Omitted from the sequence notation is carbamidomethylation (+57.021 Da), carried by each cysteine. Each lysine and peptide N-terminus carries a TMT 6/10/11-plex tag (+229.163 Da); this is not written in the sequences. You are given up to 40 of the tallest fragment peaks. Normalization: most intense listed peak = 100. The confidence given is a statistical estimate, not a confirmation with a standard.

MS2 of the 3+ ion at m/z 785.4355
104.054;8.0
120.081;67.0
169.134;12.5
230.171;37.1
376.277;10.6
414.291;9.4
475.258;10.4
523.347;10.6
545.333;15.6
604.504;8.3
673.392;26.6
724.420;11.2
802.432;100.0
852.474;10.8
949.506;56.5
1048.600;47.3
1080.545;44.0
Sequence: LAMQEFMILPVGASNFK, 0.99
PTMs: only the fixed ones
Formula: C103[13C]8H178N22[15N]2O27S2
Mass error: -4.1 ppm
From protein: phosphopyruvate hydratase (eno1a, Q6IQP5)
Location: 163-179
Observed mass: 2353.285 Da
Order not fixed by the main ion series: L1-A2, P10-V11, G12-A13, S14-N15
Peaks accounted for:
104.054;8.0 <imm. M>
120.081;67.0 <imm. F>
169.134;12.5 <none>
230.171;37.1 <tag ion>
376.277;10.6 <y1>
414.291;9.4 <b2>
475.258;10.4 <none>
523.347;10.6 <y2>
545.333;15.6 <b3>
604.504;8.3 <none>
673.392;26.6 <b4>
724.420;11.2 <y4>
802.432;100.0 <b5>
852.474;10.8 <y6>
949.506;56.5 <b6>
1048.600;47.3 <y8>
1080.545;44.0 <b7>

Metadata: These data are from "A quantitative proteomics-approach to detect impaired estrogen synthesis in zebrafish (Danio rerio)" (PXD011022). Organism(s): Danio rerio. The sample: material: testis; time: 21 days exposure. Digested with trypsin. The measurements were made on Q Exactive.